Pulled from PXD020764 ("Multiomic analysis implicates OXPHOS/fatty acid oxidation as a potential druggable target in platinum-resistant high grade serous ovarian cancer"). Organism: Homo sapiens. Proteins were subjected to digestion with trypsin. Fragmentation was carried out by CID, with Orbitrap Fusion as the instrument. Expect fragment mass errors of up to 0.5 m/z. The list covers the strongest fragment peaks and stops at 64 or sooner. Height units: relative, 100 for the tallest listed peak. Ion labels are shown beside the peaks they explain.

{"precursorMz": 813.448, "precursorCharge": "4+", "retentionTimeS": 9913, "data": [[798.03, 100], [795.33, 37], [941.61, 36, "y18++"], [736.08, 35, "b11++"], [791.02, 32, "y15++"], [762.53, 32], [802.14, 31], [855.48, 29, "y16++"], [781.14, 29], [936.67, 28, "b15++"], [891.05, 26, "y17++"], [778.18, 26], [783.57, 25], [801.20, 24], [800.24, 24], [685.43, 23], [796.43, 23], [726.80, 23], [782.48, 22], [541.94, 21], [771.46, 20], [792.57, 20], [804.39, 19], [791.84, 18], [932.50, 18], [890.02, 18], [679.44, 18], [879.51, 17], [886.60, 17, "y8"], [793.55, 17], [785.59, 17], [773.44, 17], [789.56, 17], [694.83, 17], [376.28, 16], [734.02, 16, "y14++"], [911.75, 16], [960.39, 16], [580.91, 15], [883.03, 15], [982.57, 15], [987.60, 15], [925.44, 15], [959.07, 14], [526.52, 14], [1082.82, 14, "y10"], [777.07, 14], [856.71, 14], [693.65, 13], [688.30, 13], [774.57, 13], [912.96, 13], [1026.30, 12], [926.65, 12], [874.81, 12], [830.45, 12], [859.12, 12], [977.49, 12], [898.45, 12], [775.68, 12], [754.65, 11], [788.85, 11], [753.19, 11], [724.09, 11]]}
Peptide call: [TMT6plex]-QAIINDLMQLTAENSPVTPVGAQK[Acetyl]TALR
Confidence in the match: 0.90
Runners-up: -
Matched intensity: 18%
Backbone bonds with an ion: 8 of 27
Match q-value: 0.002
Protein: Nuclear receptor coactivator 2 (NCOA2, Q15596)
Protein positions: 837-864
Organism: Homo sapiens
Order not shown by the fragments: Q1-L10, P16-T18, P19-V20, G21-R28